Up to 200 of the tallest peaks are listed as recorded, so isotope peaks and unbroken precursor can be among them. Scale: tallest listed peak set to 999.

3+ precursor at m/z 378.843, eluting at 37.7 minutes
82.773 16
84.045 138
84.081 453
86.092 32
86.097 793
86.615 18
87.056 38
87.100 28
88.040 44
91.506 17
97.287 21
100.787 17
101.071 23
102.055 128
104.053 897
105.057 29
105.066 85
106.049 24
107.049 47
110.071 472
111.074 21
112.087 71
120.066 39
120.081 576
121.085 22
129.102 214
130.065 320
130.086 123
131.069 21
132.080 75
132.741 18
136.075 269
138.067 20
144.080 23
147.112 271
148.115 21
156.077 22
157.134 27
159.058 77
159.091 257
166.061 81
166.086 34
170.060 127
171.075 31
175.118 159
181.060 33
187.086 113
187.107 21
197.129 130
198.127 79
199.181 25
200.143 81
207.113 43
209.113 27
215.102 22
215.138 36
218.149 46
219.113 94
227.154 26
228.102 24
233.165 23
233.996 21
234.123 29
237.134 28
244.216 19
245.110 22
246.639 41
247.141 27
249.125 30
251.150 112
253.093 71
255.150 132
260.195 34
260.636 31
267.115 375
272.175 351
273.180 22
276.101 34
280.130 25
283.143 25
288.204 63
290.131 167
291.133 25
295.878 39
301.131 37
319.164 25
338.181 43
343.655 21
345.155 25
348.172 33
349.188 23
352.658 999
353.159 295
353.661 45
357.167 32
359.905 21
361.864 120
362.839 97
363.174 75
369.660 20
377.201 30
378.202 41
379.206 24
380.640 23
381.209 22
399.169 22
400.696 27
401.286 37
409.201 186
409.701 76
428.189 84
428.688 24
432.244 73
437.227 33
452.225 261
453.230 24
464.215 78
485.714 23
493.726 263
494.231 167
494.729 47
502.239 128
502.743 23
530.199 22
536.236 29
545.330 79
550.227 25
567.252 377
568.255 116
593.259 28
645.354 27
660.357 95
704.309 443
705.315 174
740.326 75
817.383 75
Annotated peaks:
ion	m/z
y1 +R	175.12
y2 +Y	338.18
y3 +N	452.23
y4 +D	567.25
y5 +H	704.31
y5++	352.66
y6++ +I	409.20
y7++ +W	502.24
b6++	399.17
y4-NH3	550.23
y5-H2O++	343.66
y7-NH3++	493.73
a2	290.13
int. IH	251.15
int. HD	253.09
int. WIH	437.23
int. HDNY	530.20
imm. L/I	86.10
imm. N	87.06
imm. D	88.04
imm. M	104.05
imm. H	110.07
imm. R-NH3	112.09
imm. Y	136.08
imm. W	159.09
imm. L/I iso1	87.10
imm. M iso1	105.06
imm. H iso1	111.07
a2 iso1	291.13
y5++ iso1	353.16
y5++ iso2	353.66
y6++ iso1	409.70
y3 iso1	453.23
y7-NH3++ iso1	494.23
y7-NH3++ iso2	494.73
y7++ iso1	502.74
y4 iso1	568.26
y5 iso1	705.32
Leading candidate: MWIHDNYR, probability 0.99
Mods: none
Elemental formula: C51H71N15O13S
Protein: DNA-dependent protein kinase catalytic subunit (PRKDC, P78527)
Location: 2478-2485
Precursor neutral mass: 1133.507 Da

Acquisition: Organism: Homo sapiens. Sample conditions: strain: K562; treatment: none (nuclear proteome); extract: nuclear extract, FASP digest; method: label-free, SAX fractionation; fraction: SAX pH 5. The experiment used HCD for fragmentation.